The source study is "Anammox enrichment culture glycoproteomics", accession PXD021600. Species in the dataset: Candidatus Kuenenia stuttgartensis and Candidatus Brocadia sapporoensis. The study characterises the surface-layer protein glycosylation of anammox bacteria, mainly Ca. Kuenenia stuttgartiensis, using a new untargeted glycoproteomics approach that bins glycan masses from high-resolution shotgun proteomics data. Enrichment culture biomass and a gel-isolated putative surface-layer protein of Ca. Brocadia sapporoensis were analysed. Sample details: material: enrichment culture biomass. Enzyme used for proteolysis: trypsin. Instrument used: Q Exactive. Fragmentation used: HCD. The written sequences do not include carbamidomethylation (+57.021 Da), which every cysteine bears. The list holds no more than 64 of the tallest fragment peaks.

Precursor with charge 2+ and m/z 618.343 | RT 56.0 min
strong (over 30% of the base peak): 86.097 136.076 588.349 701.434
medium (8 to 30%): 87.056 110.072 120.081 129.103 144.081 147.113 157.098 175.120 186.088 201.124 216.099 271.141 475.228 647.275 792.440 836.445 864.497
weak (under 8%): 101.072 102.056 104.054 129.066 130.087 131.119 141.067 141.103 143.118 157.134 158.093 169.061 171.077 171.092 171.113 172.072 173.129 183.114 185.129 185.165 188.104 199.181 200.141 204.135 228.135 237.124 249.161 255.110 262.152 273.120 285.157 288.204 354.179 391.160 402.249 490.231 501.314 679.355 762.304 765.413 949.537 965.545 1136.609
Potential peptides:
* VGNTYISVNIR [0.99]
PTMs: none | Intensity explained: 61% | Bonds covered: 10 of 10 | Order taken from the database: none
Assigned peaks: y1+ = 175.120; y2+ = 288.204; y3+ = 402.249; y4+ = 501.314; y5+ = 588.349; y6+ = 701.434; y7+ = 864.497; y8+ = 965.545; y10+ = 1136.609; b2+ = 157.098; b3+ = 271.141; y1-NH3+ = 158.093; b4-H2O+ = 354.179; a2+ = 129.103; int GN = 172.072; int IS-CO = 173.129; int IS-H2O = 183.114; int NT-CO = 188.104; int NI-CO = 200.141; int IS = 201.124; int NT = 216.099; int NI = 228.135; int GNT-H2O = 255.110; int GNT = 273.120; imm. L/I = 86.097; imm. N = 87.056; imm. Y = 136.076